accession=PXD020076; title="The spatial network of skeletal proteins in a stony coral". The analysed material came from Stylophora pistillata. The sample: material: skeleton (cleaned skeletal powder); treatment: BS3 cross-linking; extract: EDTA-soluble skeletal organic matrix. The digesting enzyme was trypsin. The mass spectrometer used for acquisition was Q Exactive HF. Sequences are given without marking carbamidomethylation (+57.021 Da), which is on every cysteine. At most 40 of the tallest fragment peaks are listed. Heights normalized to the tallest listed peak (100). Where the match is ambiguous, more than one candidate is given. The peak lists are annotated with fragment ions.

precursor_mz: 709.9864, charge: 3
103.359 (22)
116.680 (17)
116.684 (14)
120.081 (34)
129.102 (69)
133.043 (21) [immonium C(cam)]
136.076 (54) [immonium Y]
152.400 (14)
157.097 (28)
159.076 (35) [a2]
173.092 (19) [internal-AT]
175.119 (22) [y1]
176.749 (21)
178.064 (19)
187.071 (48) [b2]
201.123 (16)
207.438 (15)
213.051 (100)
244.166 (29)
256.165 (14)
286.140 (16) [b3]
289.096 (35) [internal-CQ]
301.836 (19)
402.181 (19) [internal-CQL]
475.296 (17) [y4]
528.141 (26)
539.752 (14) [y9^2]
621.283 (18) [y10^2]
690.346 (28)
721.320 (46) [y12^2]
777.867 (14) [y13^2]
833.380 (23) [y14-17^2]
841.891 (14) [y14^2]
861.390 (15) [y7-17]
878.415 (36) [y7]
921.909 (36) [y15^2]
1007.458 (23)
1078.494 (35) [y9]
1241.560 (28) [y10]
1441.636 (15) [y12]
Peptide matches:
#1 GEVCQLAEYGE(+14.02)NCEATKR (leaning)